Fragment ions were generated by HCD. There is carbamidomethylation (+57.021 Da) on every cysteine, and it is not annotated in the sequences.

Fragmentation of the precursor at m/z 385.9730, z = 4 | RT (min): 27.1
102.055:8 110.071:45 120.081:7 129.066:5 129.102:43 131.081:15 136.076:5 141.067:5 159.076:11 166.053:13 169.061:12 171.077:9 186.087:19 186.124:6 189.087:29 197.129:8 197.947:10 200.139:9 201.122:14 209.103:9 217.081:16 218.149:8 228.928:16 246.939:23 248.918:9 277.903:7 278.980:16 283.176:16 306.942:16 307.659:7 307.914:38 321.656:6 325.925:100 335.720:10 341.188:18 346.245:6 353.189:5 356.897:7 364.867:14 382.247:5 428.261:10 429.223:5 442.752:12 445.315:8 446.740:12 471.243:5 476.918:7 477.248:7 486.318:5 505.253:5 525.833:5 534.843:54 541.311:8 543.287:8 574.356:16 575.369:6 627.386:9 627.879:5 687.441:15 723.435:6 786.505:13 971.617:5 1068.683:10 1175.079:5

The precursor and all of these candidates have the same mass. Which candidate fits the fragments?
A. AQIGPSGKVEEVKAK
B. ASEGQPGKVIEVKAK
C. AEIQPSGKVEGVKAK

Selected: B, ASEGQPGKVIEVKAK. The number of matched b and y ions is 4 for A, 13 for B and 3 for C.

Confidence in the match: 0.99
Fragment assignments:
218.149  y(2)
346.245  y(3)
445.315  y(4)
574.356  y(5)
687.441  y(6)
786.505  y(7)
971.617  y(9)
486.318  y(9)^2
1068.683  y(10)
534.843  y(10)^2
356.897  y(10)^3
627.386  y(12)^2
159.076  b(2)
129.102  y(1)-18
200.139  y(2)-18
201.122  y(2)-17
525.833  y(10)-18^2
141.067  b(2)-18
131.081  a(2)
283.176  int. PGK
382.247  int. PGKV
102.055  imm E